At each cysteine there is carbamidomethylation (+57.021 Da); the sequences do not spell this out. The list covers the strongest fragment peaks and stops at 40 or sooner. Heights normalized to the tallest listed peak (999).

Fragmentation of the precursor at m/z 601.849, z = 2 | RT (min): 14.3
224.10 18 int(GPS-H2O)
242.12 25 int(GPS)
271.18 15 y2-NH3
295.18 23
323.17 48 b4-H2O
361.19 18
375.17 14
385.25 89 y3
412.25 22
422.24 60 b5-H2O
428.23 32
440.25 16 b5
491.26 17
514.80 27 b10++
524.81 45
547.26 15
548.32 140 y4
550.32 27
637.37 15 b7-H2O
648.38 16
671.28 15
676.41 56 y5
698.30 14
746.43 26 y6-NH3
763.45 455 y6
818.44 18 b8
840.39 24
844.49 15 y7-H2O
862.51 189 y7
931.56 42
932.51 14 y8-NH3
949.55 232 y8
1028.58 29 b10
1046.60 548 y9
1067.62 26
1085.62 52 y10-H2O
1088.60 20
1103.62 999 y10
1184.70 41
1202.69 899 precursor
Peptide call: VGPSVSKYPLR [99%]
Matched intensity: 91%
Backbone bonds with an ion: 9 of 10
Termini: one end was not made by the enzyme
Stretches of unproven order: P9-L10

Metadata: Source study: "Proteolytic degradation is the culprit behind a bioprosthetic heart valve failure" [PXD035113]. Species of origin: Homo sapiens. The enzyme used for digestion was trypsin. The spectra were recorded on maXis.